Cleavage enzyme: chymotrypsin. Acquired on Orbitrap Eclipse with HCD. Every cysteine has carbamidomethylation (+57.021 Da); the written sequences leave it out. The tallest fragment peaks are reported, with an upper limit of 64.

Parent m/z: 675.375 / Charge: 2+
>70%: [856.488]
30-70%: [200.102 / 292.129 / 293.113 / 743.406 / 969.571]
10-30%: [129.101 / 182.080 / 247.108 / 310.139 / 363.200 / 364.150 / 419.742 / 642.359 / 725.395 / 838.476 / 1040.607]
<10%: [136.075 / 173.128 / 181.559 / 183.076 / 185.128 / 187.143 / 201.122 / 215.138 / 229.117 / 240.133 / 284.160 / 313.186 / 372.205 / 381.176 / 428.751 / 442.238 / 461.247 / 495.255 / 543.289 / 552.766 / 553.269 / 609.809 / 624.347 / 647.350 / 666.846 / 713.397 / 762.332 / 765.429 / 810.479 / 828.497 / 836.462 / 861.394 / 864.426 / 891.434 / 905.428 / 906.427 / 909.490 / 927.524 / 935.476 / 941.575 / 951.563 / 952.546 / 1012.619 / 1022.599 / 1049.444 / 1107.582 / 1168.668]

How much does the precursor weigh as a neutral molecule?
The calculation (m/z − 1.00728) × 2 returns 1348.735 Da.

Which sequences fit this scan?
KGAGQTVTIIAQY - 99%

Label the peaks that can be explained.
136.08: immonium Y
173.13: internal TV-CO
182.08: y1+
185.13: internal IA
187.14: internal TI-CO
200.10: internal AQ
201.12: internal TV
215.14: internal TI
240.13: b3-NH3+
292.13: y2-H2O+
293.11: y2-NH3+
310.14: y2+
313.19: internal IAQ
363.20: b8-H2O++
364.15: y3-NH3+
372.21: b8++
381.18: y3+
419.74: b9-H2O++
428.75: b9++
442.24: b5+
543.29: b6+
624.35: b7-H2O+
642.36: b7+
725.40: b8-H2O+
743.41: b8+
828.50: a9+
838.48: b9-H2O+
856.49: b9+
941.58: a10+
951.56: b10-H2O+
952.55: b10-NH3+
969.57: b10+
1012.62: a11+
1022.60: b11-H2O+
1040.61: b11+
1168.67: b12+

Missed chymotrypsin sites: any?
No, none.